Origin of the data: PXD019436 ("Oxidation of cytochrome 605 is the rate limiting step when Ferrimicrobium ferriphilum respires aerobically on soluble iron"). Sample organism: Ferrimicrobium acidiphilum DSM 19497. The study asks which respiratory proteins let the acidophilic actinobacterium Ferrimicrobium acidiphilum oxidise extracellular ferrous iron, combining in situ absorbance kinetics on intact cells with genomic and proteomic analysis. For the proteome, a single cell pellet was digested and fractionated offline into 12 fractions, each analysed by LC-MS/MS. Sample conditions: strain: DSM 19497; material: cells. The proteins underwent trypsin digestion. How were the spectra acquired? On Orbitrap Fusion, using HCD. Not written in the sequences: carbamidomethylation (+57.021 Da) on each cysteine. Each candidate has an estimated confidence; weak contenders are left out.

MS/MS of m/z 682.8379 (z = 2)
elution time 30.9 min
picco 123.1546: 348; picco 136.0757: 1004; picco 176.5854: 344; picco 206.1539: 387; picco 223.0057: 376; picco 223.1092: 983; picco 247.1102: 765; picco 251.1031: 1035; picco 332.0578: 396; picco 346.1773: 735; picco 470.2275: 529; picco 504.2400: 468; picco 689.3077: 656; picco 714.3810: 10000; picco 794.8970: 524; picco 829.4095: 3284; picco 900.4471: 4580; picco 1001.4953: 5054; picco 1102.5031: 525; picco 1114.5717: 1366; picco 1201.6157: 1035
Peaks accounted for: 136.0757 is Y immonium, 223.1092 is a2, 251.1031 is b2, 346.1773 is b3-H2O, 504.2400 is y4, 714.3810 is y6, 829.4095 is y7, 900.4471 is y8, 1001.4953 is y9, 1114.5717 is y10, 1201.6157 is y11
Candidate: YSLTADPIEEAR
Confidence in the match: secure
Also possible: -
Modifications: none
Formula: C59H93N15O22
Calculated monoisotopic mass: 1363.6620 Da
Error: -0.5 ppm
Share of listed intensity explained: 86%
Backbone bonds with an ion: 7 of 11
Source protein: 4-hydroxy-3-methylbut-2-en-1-yl diphosphate synthase (flavodoxin) (ispG, A0A0D8FYI6)
Position in protein: 240-251
Species: Ferrimicrobium acidiphilum
Neutral mass: 1363.661 Da
Residues whose order the peaks leave open: P7-I8, E9-R12